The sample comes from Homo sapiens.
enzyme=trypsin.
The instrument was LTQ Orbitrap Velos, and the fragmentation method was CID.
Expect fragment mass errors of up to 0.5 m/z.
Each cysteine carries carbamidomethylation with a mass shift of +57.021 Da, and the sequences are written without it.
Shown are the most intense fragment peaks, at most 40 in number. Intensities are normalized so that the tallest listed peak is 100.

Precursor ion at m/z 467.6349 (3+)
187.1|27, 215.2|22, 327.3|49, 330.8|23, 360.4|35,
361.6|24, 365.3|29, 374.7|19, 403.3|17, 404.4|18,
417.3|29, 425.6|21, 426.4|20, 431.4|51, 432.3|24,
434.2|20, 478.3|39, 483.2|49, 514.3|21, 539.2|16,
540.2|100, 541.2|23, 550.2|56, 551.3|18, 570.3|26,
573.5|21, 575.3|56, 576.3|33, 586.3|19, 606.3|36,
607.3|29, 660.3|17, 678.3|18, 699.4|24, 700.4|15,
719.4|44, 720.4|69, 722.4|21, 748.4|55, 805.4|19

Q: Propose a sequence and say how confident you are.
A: LR[Label:13C(6)15N(4)]ELLIIGGVAAR[Label:13C(6)15N(4)]
Confidence: confident

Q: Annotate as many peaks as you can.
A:
  327.3 y3 or y7^2+
  374.7 b6^2+
  426.4 y4
  431.4 b7^2+
  483.2 y5
  540.2 y6
  541.2 y6 isotope
  573.5 b11^2+
  748.4 b6

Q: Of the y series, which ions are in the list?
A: y4, y5 and y6.

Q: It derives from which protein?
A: ATP-dependent RNA helicase DDX1 (DDX1, Q92499), residues 318 to 330.

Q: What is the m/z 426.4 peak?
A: m/z 426.4 is assigned as y4, that is, the last 4 residues (VAAR), charge 1+.

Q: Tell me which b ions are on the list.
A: b6, b7 and b11.